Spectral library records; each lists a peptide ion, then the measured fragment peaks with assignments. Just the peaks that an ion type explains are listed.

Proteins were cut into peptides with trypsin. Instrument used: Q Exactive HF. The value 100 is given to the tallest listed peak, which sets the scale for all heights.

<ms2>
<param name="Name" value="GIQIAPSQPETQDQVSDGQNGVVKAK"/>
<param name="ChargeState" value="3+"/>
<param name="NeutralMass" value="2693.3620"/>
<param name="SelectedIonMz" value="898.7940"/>
<MZ>129.10 141.10 143.12 169.10 171.11 185.09 199.11 214.15 216.10 218.15 227.10 228.17 230.11 242.15 295.14 299.17 313.15 313.19 327.24 328.15 328.24 346.24 370.21 384.19 384.26 412.26 445.31 455.30 456.21 483.29 539.25 571.23 601.40 640.29 699.30 715.45 900.53 950.47 1015.54 1102.59 1106.54 1201.64 1444.73 1673.82 1899.94</MZ>
<rel>32 8 49 10 33 9 5 19 5 11 10 6 5 29 28 100 20 7 5 5 5 17 18 7 4 14 19 9 6 9 6 15 6 5 8 8 26 14 6 23 7 5 6 6 14</rel>
<annotation>"y1-H2O" "internal AP-CO" "a2" "internal AP" "b2" "internal PS" "internal PE-CO" "internal IQ-CO" "internal SQ" "y2" "internal PE" "internal VK" "internal TQ" "internal IQ" "internal PSQ-H2O" "b3" "internal PSQ" "internal QIA" "internal VVK" "internal PET" "y3-H2O" "y3" "internal NGVV" "internal APSQ" "a4" "b4" "y4" "a5" "internal QPET" "b5" "internal PSQPE" "internal PETQD" "y6" "internal PSQPET" "internal PETQDQ" "y7" "y9" "y18²⁺" "y10" "y11" "y21²⁺" "y12" "y14" "y16" "y18"</annotation>
</ms2>
Assignment confidence: near certain

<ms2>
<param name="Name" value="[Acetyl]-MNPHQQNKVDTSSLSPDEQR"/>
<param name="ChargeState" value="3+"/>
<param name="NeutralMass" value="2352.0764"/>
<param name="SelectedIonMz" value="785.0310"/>
<MZ>146.06 174.06 175.12 288.10 303.18 432.22 644.30 731.33 844.42 892.37 931.44 1018.48 1119.51 1234.55</MZ>
<rel>49 29 61 27 49 58 96 100 44 29 42 47 30 52</rel>
<annotation>"a1" "b1" "y1" "b2" "y2" "y3" "y5" "y6" "y7" "b7" "y8" "y9" "y10" "b10"</annotation>
</ms2>
Assignment confidence: near certain

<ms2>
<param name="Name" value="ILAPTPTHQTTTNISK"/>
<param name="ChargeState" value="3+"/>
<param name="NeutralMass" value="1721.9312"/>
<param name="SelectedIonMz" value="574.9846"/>
<MZ>129.10 130.09 147.11 199.18 216.13 227.18 234.14 298.21 515.27 614.32 663.36 874.46 892.47</MZ>
<rel>100 11 19 42 5 27 15 5 5 9 8 5 8</rel>
<annotation>"y1-H2O" "y1-NH3" "y1" "a2" "y2-H2O" "b2" "y2" "b3" "y9²⁺" "y11²⁺" "y6" "y8-H2O" "y8"</annotation>
</ms2>
Assignment confidence: near certain

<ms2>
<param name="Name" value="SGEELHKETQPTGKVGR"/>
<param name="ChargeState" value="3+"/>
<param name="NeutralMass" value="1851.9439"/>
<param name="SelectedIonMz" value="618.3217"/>
<MZ>145.06 175.12 232.14 274.10 331.21 357.72 384.22 403.14 459.30 516.32 625.29 653.29 669.37 696.41 697.40 714.43 825.45 910.42</MZ>
<rel>21 22 8 18 12 16 7 13 6 37 10 11 7 9 9 100 9 8</rel>
<annotation>"b2" "y1" "y2" "b3" "y3" "y7²⁺" "internal PTGK" "b4" "y4" "y5" "a6" "b6" "y12²⁺" "y7-H2O" "y7-NH3" "y7" "y8-NH3" "b8"</annotation>
</ms2>
Assignment confidence: near certain

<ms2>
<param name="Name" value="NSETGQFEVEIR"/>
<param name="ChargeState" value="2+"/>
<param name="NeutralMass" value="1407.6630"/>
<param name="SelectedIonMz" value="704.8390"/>
<MZ>120.08 158.09 159.08 174.09 175.12 184.07 185.06 186.09 189.09 199.07 201.12 202.08 217.08 229.12 271.17 277.12 287.14 288.20 313.11 314.10 331.13 358.16 417.25 516.31 645.36 792.42 903.45 920.48 960.48 977.51 1078.55 1207.59</MZ>
<rel>42 12 15 42 61 27 38 17 14 11 18 72 23 11 18 12 12 91 29 21 44 11 36 60 46 100 14 23 10 95 79 27</rel>
<annotation>"immonium F" "y1-NH3" "internal TG" "a2" "y1" "b2-H2O" "b2-NH3" "internal GQ" "internal SE-CO" "internal SE-H2O" "internal EV-CO" "b2" "internal SE" "internal EV" "y2-NH3" "internal FE" "internal TGQ" "y2" "b3-H2O" "b3-NH3" "b3" "internal EVE" "y3" "y4" "y5" "y6" "y7-NH3" "y7" "y8-NH3" "y8" "y9" "y10"</annotation>
</ms2>
Assignment confidence: near certain